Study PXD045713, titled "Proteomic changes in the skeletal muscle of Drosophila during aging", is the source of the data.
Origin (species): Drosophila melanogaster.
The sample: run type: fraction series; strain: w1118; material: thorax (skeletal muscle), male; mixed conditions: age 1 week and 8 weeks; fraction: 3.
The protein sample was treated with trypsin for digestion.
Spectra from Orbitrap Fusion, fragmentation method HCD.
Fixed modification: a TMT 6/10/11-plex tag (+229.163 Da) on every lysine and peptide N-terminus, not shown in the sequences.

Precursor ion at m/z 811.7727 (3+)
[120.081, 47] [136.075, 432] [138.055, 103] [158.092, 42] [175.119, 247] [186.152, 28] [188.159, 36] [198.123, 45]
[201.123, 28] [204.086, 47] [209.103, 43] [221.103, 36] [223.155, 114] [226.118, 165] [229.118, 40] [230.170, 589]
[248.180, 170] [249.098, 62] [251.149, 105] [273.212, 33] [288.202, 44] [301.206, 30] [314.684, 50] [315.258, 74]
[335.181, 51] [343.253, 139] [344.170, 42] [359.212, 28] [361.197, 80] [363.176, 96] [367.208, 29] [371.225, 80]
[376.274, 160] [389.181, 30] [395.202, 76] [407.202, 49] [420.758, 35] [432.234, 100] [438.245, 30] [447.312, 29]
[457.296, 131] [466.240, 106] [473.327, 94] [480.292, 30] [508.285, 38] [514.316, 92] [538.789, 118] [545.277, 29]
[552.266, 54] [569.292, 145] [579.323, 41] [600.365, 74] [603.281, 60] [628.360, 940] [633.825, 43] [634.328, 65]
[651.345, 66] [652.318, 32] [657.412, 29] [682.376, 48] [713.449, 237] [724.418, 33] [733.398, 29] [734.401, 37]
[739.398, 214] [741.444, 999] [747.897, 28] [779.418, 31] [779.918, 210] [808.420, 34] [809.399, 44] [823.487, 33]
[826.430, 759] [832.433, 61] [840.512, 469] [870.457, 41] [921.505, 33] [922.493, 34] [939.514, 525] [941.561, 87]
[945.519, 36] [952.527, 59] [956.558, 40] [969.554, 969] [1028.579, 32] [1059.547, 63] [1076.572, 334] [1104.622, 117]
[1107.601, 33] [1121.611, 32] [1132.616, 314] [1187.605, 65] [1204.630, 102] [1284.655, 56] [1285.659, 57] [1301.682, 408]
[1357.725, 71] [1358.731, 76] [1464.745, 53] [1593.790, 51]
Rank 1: LNGNLVEYPQHLSGLHAWR (prob. 0.99)
Molecular formula: C108[13C]4H170N31[15N]O29
Error: +1.9 ppm
Intensity explained: 83%
Cleavages seen: 18 of 18
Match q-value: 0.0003
Protein match: Apolipophorins (apolpp, Q9V496)
Order not shown by the fragments: none
Ions assigned: y1 (175.119), y2 (361.197), y3 (432.234), y4 (569.292), y5 (682.376), y6 (739.398), y7 (826.430), y8 (939.514), y9 (1076.572), y9^2 (538.789), y10 (1204.630), y11 (1301.682), y11^2 (651.345), y12 (1464.745), y13 (1593.790), b1 (343.253), b2 (457.296), b3 (514.316), b4 (628.360), b5 (741.444), b6 (840.512), b7 (969.554), b8 (1132.616), b10 (1357.725), b11^2 (747.897), y1-17 (158.092), y2-17 (344.170), y4-17 (552.266), y7-18 (808.420), y7-17 (809.399), y8-18 (921.505), y8-17 (922.493), y9-17 (1059.547), y10-17 (1187.605), y11-17 (1284.655), b5-17 (724.418), b6-17 (823.487), b7-17 (952.527), a1 (315.258), a4 (600.365), a5 (713.449), a7 (941.561), a8 (1104.622), PQ-28 internal (198.123), LS internal (201.123), HA internal (209.103), HL-28 internal (223.155), PQ internal (226.118), VE internal (229.118), HL internal (251.149), PQH internal (363.176), LSGL internal (371.225), YPQ internal (389.181), HLSG internal (395.202), QHLS internal (466.240), imm. Y (136.075), whole tag (230.170), y11-17 M+1 (1285.659), b10 M+1 (1358.731)